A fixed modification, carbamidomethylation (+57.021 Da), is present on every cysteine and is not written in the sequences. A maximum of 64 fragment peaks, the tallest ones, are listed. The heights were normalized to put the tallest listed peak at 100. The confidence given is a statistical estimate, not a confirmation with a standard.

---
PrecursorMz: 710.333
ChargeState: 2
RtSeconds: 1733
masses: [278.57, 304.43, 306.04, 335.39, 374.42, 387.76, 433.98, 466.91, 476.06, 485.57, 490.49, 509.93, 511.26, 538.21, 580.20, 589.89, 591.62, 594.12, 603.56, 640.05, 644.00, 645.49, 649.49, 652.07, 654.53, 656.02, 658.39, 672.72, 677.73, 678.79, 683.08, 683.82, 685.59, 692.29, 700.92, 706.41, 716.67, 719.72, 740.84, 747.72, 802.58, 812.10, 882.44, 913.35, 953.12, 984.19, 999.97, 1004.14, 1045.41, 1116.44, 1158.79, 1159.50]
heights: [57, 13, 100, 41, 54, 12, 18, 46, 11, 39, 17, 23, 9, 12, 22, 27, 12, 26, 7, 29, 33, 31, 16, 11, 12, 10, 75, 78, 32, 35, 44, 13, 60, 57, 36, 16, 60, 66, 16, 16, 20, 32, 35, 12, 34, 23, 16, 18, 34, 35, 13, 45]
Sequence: LFNYYGATDAER
How sure: 0.99
Next best: none
Modified residues: none
Elemental formula: C64H90N16O21
Calculated mass: 1418.6466 Da
Cleavages seen: 4 of 11
Protein match: Pyruvate-ferredoxin/flavodoxin oxidoreductase (C8U37_108128, A0A2T5IL92)
Position in protein: 262-273
Protein's organism: Trichococcus patagoniensis
Observed mass: 1418.651 Da
Order taken from the database: L1-F2, Y5-A10, E11-R12
Peaks accounted for: 538.21 is b4; 580.20 is y10++; 882.44 is y8; 913.35 is b8-NH3; 1045.41 is y9; 1116.44 is b10; 1159.50 is y10

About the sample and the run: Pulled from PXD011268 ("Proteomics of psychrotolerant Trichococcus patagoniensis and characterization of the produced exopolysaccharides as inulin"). Taxonomy: Trichococcus patagoniensis. Sample details: strain: DSM 18806T; material: cells; treatment: growth at 30 °C; extract: French press lysate, in-gel tryptic digest; fraction: gel slice d. Enzyme: trypsin. The fragmentation method was CID, and the measurements were made on LTQ Orbitrap. Low-resolution MS/MS; allow 0.5 m/z on fragment masses.